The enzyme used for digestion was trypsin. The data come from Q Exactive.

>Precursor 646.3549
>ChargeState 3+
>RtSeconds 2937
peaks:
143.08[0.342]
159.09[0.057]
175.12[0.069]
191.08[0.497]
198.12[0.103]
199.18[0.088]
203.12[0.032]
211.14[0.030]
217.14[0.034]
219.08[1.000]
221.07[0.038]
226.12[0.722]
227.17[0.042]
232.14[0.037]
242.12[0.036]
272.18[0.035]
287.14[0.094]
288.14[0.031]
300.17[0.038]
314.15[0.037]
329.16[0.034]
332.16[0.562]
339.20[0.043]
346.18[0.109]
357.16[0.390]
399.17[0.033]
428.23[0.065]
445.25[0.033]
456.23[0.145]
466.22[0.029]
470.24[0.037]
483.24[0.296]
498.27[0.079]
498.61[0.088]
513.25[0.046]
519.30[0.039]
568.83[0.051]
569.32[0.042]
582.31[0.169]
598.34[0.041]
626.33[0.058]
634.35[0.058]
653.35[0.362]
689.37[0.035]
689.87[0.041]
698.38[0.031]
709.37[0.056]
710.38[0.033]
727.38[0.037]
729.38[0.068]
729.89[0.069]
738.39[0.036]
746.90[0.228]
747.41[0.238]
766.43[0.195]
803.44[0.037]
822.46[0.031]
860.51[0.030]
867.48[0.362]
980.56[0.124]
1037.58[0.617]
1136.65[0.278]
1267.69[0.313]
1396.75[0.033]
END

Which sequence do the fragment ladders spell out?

From precursor m/z 646.3549 and charge 3+, the neutral mass comes to 1936.043 Da.

Reading from the C-terminal end, the y series starts at water plus a proton (19.018):
y1 175.12: +156.10 = R
y2 232.14: +57.02 = G
y3 346.18: +114.04 = N
y4 483.24: +137.06 = H
y5 582.31: +99.07 = V
y6 653.35: +71.04 = A
y7 766.43: +113.08 = L/I
y8 867.48: +101.05 = T
y9 980.56: +113.08 = L/I
y10 1037.58: +57.02 = G
y11 1136.65: +99.07 = V
y12 1267.69: +131.04 = M
Whole peptide (MH+) minus the last y ion: 669.36 = a gap that this step does not resolve

b ladder as read from the N-terminus, with a proton (1.007) as the base:
b2 219.08: +218.07 = a gap, perhaps A + M(+15.99), or M + S
b3 332.16: +113.08 = L/I
b4 445.25: +113.09 = L/I

Between the cleavages of b 445.25 and y 1267.69, by the precursor mass: 225.12 = a gap, perhaps P + Q

What the steps support is [218.07 Da]LL[225.12 Da]MVGLTLAVHNGR; they leave the rest open. Read L as L or I.

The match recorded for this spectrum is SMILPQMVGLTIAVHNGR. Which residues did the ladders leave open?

SM weighs 218.073, for the gap of 218.07.
PQ weighs 225.111, for the gap of 225.12.
Peptide mass: 1936.039 Da (calculated).

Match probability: 0.99
Labelled peaks: y1 175.12 | a2 191.08 | internal-PQ-CO 198.12 | internal-IL-CO 199.18 | internal-LP 211.14 | b2 219.08 | internal-PQ 226.12 | internal-IL 227.17 | y2 232.14 | y4++ 242.12 | b3-H2O 314.15 | b3 332.16 | internal-LPQ 339.20 | y3 346.18 | internal-PQM 357.16 | b4 445.25 | internal-PQMV 456.23 | y4-NH3 466.22 | internal-LPQM 470.24 | y4 483.24 | internal-PQMVG 513.25 | y10++ 519.30 | y11++ 568.83 | y5 582.31 | internal-PQMVGL 626.33 | y12++ 634.35 | y6 653.35 | y13-H2O++ 689.37 | y13-NH3++ 689.87 | y13++ 698.38 | y14-NH3++ 738.39 | y14++ 746.90 | y14++ iso1 747.41 | y7 766.43 | y15++ 803.44 | y8 867.48 | y9 980.56 | y10 1037.58 | y11 1136.65 | y12 1267.69